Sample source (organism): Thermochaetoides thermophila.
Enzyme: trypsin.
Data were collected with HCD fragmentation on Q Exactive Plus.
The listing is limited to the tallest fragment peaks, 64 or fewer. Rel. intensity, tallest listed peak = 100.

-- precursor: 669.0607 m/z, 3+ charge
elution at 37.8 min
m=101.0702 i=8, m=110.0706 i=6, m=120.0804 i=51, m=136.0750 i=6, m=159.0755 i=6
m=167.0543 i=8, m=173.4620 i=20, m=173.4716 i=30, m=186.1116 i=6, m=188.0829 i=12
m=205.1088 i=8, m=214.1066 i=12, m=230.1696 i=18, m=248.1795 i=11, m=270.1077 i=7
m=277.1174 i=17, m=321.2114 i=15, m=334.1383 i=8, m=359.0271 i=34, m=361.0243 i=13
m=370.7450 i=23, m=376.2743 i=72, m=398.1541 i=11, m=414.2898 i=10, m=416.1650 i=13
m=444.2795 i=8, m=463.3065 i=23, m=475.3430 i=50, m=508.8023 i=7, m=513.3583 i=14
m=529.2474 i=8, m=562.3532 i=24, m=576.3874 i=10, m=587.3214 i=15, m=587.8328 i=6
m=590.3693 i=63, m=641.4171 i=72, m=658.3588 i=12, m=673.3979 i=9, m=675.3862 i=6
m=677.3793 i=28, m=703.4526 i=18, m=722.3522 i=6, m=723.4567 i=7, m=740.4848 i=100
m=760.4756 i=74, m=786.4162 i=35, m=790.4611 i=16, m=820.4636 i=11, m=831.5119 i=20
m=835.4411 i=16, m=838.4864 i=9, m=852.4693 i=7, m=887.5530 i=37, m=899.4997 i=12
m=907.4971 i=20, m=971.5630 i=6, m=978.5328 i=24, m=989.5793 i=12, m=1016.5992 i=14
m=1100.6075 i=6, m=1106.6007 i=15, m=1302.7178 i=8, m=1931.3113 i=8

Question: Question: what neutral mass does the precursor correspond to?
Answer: First m/z − 1.00728, then × 3: 2004.160 Da.

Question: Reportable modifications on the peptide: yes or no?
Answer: Yes, it bears a TMT 6/10/11-plex tag on the N-terminus and a TMT 6/10/11-plex tag on K15.

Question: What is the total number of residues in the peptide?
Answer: Length: 15 residues.

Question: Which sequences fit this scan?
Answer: [TMT6plex]-AIVQVFEGTAGIDVK[TMT6plex] (near certain)

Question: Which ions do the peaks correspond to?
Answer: [(376.2743, "y1"), (475.3430, "y2"), (590.3693, "y3"), (703.4526, "y4"), (760.4756, "y5"), (831.5119, "y6"), (989.5793, "y8"), (414.2898, "b2"), (513.3583, "b3"), (641.4171, "b4"), (740.4848, "b5"), (887.5530, "b6"), (1016.5992, "b7"), (1302.7178, "b11"), (971.5630, "y8-H2O"), (1100.6075, "y9-H2O"), (723.4567, "b5-NH3"), (159.0755, "internal GT"), (277.1174, "internal FE"), (334.1383, "internal FEG"), (101.0702, "imm. Q"), (120.0804, "imm. F"), (230.1696, "cleaved tag")]

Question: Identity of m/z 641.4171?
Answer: m/z 641.4171 is identified as b4, representing the first 4 residues (AIVQ), charge 1+.

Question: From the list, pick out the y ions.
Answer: y1, y2, y3, y4, y5, y6 and y8.

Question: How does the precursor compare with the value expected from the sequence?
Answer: The theoretical value, m/z 669.0627, yields a relative error of -2.9 ppm.